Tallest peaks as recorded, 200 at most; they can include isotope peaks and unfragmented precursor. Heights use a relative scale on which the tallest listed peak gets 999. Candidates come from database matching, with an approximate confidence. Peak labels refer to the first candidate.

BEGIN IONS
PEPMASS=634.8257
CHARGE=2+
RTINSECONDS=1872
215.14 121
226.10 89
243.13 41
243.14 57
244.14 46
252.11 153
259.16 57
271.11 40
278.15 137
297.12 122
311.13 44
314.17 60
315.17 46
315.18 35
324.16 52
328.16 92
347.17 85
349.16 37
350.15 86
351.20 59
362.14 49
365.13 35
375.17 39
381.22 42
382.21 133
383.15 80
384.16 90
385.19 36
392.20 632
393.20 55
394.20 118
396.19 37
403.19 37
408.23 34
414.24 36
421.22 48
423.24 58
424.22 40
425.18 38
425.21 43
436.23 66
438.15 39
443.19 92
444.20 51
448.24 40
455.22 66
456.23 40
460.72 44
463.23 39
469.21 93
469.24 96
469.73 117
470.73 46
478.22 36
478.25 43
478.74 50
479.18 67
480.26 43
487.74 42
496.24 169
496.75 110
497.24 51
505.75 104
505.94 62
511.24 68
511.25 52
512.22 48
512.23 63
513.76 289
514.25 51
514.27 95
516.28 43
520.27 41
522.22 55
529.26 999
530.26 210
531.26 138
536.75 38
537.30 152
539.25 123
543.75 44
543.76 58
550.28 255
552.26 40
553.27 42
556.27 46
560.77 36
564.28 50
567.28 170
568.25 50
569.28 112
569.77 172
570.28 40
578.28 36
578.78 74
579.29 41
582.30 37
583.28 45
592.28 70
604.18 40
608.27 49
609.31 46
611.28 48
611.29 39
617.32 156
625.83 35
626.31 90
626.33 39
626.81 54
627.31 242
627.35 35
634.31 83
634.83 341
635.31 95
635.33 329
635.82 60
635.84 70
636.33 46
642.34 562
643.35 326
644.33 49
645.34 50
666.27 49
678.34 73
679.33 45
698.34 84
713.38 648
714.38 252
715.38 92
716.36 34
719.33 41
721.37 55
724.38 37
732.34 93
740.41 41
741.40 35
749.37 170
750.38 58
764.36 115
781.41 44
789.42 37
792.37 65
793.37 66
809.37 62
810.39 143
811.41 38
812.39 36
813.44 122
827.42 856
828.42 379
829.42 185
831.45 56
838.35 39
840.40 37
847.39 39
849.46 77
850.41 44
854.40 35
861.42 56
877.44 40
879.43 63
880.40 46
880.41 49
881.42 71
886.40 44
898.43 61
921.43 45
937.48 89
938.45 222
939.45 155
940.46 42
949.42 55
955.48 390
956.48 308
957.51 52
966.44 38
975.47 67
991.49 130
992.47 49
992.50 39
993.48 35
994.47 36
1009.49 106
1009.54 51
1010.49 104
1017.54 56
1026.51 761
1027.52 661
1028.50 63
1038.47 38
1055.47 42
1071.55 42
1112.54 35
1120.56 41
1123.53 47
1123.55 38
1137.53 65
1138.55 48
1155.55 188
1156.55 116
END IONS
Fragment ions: y(4) 529.26, y(7) 827.42, y(9) 1026.51, y(9)+i 1027.52, y(6) 713.38, y(3) 392.20, y(5) 642.34, y(8) 955.48, y(7)+i 828.42, precursor^2 634.83, precursor^2+i 635.33, y(5)+i 643.35, y(8)+i 956.48, y(9)^2 513.76, y(6)+i 714.38, b(6) 627.31, y(8)-NH3 938.45, y(4)+i 530.26, y(10) 1155.55, y(7)+2i 829.42, y(10)-NH3^2 569.77, b(9)^2 496.24, y(8)-NH3+i 939.45, internal-HN 252.11, y(7)-NH3 810.39, y(4)+2i 531.26, y(2) 278.15, b(9) 991.49, b(5)-NH3 539.25, a(2) 215.14, y(8)-NH3^2 469.73, y(10)+i 1156.55, y(10)-H2O^2 569.28, b(9)^2+i 496.75, y(9)-NH3 1009.49, y(9)-NH3+i 1010.49, y(9)^2+i 514.27, internal-EAQN 443.19, precursor-NH3^2 626.31, precursor^2+2i 635.84, internal-NALH 436.23, y(10)-H2O 1137.53, y(4)-NH3 512.23, b(3) 314.17, b(2) 243.14, y(3)+i 393.20, precursor-NH3^2+i 626.81, b(9)^2+2i 497.24, y(8)^2+i 478.74, y(10)-NH3 1138.55, b(5) 556.27, b(6)-H2O 609.31, y(8)^2 478.25, b(9)-NH3^2 487.74, b(10)-NH3^2 553.27, b(7) 740.41, b(4)-H2O 424.22, b(8) 877.44, y(3)-NH3 375.17, precursor-H2O^2+i 626.33, y(10)^2 578.28, precursor-H2O^2 625.83
Leading candidate: LEAQNALHNMK
Probability correct: 99%
Precursor mass error: +2.0 ppm
Explained intensity: 60%
Bonds covered: 9 of 10
Species: Homo sapiens
Precursor neutral mass: 1267.637 Da

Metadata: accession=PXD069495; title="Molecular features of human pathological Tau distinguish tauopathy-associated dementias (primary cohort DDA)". The specimen is from Homo sapiens. The sample: material: cerebral cortex; clinical group: chronic traumatic encephalopathy; extract: sarkosyl-insoluble fraction. Digestion: trypsin. Spectra were acquired on timsTOF Pro.